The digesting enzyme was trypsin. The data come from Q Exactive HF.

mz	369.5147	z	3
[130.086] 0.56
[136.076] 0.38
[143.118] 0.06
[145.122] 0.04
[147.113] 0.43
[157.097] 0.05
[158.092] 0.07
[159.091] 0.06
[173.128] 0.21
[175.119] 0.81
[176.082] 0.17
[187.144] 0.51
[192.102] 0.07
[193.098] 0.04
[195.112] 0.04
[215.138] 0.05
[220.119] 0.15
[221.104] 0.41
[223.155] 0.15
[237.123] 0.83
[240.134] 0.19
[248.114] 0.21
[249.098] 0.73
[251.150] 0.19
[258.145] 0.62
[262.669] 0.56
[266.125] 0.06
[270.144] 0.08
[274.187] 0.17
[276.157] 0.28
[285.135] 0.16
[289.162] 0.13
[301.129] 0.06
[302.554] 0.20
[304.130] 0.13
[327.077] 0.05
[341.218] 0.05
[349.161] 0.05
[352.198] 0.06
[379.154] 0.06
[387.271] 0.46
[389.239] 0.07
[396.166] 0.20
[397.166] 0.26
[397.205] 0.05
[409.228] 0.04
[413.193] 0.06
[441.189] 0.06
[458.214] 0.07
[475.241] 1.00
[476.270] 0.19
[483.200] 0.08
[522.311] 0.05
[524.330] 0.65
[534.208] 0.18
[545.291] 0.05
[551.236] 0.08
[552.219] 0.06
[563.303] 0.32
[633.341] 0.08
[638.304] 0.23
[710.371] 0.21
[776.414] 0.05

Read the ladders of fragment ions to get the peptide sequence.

Neutral mass 1105.522 Da (precursor m/z 369.5147, 3+).

Here is the y series, read from the C-terminus and starting from water plus a proton (19.018):
y1 147.113: +128.095 = K
y2 276.157: +129.044 = E
y3 389.239: +113.082 = L/I
y4 476.270: +87.031 = S
y5 563.303: +87.033 = S
y6 710.371: +147.068 = F
Last y ion to whole peptide (MH+): 396.16 = a stretch that the mass alone does not identify

Together the steps give <gap 396.16>FSSLEK, with each open stretch written as its mass. L = Leu or Ile.

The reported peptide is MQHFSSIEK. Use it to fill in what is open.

Gap 396.16 -> MQH (396.158)
Total: 1105.523 Da calculated, 1105.522 Da from the precursor.

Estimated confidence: confident
Matched peaks: {"258.145": "y2-H2O", "130.086": "y1-NH3", "147.113": "y1", "563.303": "y5", "276.157": "y2", "397.166": "b3", "710.371": "y6", "476.270": "y4", "389.239": "y3", "379.154": "b3-H2O", "413.193": "internal QHF", "545.291": "y5-H2O"}